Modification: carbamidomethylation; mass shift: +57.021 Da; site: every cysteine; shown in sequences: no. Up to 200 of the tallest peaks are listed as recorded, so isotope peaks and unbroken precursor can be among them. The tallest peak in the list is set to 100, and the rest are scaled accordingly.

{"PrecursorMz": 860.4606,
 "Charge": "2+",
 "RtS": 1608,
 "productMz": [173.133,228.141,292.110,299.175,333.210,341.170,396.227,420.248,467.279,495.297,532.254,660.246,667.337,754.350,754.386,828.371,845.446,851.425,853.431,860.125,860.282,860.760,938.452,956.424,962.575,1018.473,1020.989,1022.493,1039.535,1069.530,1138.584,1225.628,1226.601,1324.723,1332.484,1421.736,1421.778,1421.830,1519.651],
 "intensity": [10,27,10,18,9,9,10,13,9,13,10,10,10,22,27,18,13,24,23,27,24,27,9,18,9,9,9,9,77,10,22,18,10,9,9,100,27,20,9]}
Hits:
* GGIAPVSVWVSTEYVR [very strong]
Modified residues: none; Elemental formula: C79H122N20O23; Precursor error: +4.3 ppm; Matched intensity: 46%; Precursor neutral mass: 1718.907 Da; Residues the ladder does not order: G1-A4, T12-R16
Explained peaks:
299.175 b4
396.227 b5
495.297 b6
667.337 y5
754.386 y6
853.431 y7
1022.493 y8-NH3
1039.535 y8
1138.584 y9
1225.628 y10
1324.723 y11
1421.736 y12

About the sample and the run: The sample was digested using trypsin. The mass spectrometer used for acquisition was TripleTOF 5600.